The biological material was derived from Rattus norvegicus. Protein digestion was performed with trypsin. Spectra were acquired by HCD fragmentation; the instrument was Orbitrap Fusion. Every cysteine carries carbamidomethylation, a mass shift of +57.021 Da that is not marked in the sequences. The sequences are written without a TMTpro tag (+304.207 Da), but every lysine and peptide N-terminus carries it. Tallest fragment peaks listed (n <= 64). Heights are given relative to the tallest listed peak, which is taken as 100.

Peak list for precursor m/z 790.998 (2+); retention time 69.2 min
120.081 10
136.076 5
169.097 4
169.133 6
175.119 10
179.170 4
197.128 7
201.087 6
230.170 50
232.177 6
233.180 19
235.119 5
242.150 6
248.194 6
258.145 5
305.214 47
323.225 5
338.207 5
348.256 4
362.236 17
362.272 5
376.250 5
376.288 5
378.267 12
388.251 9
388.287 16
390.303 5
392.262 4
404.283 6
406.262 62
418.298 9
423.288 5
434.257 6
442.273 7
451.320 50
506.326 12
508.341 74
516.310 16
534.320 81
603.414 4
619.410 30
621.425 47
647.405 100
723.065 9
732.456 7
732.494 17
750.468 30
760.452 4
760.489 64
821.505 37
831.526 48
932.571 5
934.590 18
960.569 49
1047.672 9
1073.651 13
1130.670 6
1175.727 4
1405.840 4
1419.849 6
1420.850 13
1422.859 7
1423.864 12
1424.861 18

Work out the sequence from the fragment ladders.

The precursor is at m/z 790.998, its charge is 2+, and its neutral mass is 1579.981 Da.

Beginning at water plus a proton (19.018), read the y ions from the C-terminus:
y1 451.320: +432.302 = K(+304.21)
y2 508.341: +57.021 = G
y3 621.425: +113.084 = L/I
y4 750.468: +129.043 = E
y5 821.505: +71.037 = A
y6 934.590: +113.085 = L/I
y7 1047.672: +113.082 = L/I
y8 1175.727: +128.055 = Q
Step from the final y ion to the whole peptide (MH+): 405.26 = T with the terminal +304.21

Start at 1.007 (a proton) and follow the b series from the N-terminus:
b1 406.262: +405.255 = T with the terminal +304.21
b2 534.320: +128.058 = Q
b3 647.405: +113.085 = L/I
b4 760.489: +113.084 = L/I
b5 831.526: +71.037 = A
b6 960.569: +129.043 = E
b7 1073.651: +113.082 = L/I
b8 1130.670: +57.019 = G
From the end of the b ladder to the whole peptide (MH+, less water): 432.31 = K(+304.21)

The spectrum is assigned to TQLLAELGK, calculated mass 1579.979 Da. These steps cannot tell L from I.

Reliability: 99%
Assigned peaks: [(451.320, "y1"), (508.341, "y2"), (621.425, "y3"), (750.468, "y4"), (821.505, "y5"), (934.590, "y6"), (1047.672, "y7"), (1175.727, "y8"), (406.262, "b1"), (534.320, "b2"), (647.405, "b3"), (760.489, "b4"), (831.526, "b5"), (960.569, "b6"), (1073.651, "b7"), (1130.670, "b8"), (603.414, "y3-H2O"), (732.456, "y4-H2O"), (516.310, "b2-H2O"), (378.267, "a1"), (506.326, "a2"), (619.410, "a3"), (732.494, "a4"), (932.571, "a6"), (201.087, "internal-AE"), (242.150, "internal-QL"), (305.214, "cleaved tag")]